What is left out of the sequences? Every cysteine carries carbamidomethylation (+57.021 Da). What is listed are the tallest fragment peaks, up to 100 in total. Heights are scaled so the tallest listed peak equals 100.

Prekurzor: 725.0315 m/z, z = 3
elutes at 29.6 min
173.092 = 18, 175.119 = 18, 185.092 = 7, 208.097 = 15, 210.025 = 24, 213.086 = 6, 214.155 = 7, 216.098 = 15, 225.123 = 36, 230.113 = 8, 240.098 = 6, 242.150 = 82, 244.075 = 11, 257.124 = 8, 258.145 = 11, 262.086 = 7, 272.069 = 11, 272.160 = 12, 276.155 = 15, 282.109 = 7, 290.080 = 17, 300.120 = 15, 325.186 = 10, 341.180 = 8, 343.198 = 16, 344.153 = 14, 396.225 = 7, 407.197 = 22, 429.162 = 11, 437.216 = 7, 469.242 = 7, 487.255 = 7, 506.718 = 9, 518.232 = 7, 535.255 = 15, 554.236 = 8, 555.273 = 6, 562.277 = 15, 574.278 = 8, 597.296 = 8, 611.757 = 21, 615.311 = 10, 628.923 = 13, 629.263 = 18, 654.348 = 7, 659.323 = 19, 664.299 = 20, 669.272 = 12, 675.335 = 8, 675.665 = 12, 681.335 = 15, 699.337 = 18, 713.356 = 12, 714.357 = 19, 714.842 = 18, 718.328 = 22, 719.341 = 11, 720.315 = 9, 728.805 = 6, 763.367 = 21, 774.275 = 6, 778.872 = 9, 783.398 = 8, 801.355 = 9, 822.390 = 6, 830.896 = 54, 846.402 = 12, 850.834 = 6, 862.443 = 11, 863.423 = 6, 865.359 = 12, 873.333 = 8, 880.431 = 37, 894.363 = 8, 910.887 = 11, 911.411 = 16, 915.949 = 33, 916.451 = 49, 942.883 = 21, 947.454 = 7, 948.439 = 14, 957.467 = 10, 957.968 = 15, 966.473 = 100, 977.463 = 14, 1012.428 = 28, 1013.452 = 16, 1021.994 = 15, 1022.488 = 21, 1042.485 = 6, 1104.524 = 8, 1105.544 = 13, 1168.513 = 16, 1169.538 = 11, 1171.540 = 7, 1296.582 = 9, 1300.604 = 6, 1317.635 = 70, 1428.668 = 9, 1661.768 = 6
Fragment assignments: {"276.16": "y2 +EK", "407.20": "y3 +M", "535.26": "y4 +Q", "664.30": "y5 +E", "763.37": "y6 +V", "977.46": "y8 +DV", "1317.64": "y11 +PN(+0.98)K", "659.32": "y11++", "830.90": "y14++ +SQQ", "880.43": "y15++ +V", "915.95": "y16++ +A", "966.47": "y17++ +T", "242.15": "b2 +LQ", "343.20": "b3 +T", "258.15": "y2-H2O", "518.23": "y4-NH3", "1300.60": "y11-NH3", "1428.67": "y12-NH3", "714.84": "y12-NH3++", "778.87": "y13-NH3++", "822.39": "y14-NH3++", "957.47": "y17-H2O++", "957.97": "y17-NH3++", "1021.99": "y18-NH3++", "225.12": "b2-NH3", "325.19": "b3-H2O", "396.23": "b4-H2O", "214.16": "a2", "173.09": "internal TA", "185.09": "internal PN(+0.98)-CO", "213.09": "internal PN(+0.98)", "216.10": "internal SQ", "230.11": "internal QT", "257.12": "internal QQ", "272.16": "internal TAV", "341.18": "internal PN(+0.98)K", "469.24": "internal QPN(+0.98)K", "654.35": "internal PN(+0.98)KDVV", "916.45": "y16++ isotope", "1022.49": "y18-NH3++ isotope"}
Putative peptide: LQTAVSQQPN(+0.98)KDVVEQMEK
Confidence: 0.95
PTMs: deamidation on N10; Chemical formula: C91H153N25O34S; Theoretical neutral mass: 2172.0732 Da; Mass error: -0.3 ppm; Matched intensity: 55%; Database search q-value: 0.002; Taxon: Mus musculus; Order not fixed by the main ion series: L1-Q2, S6-Q8, P9-K11, D12-V13, E18-K19

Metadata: The sample under study is from Mus musculus. Experimental condition: strain: B16F10; material: cells; genotype: stable expression of TurboID-MFN2; extract: streptavidin pull-down of biotinylated proteins. Digested with trypsin. The instrument in this experiment was Q Exactive; ions were fragmented by HCD.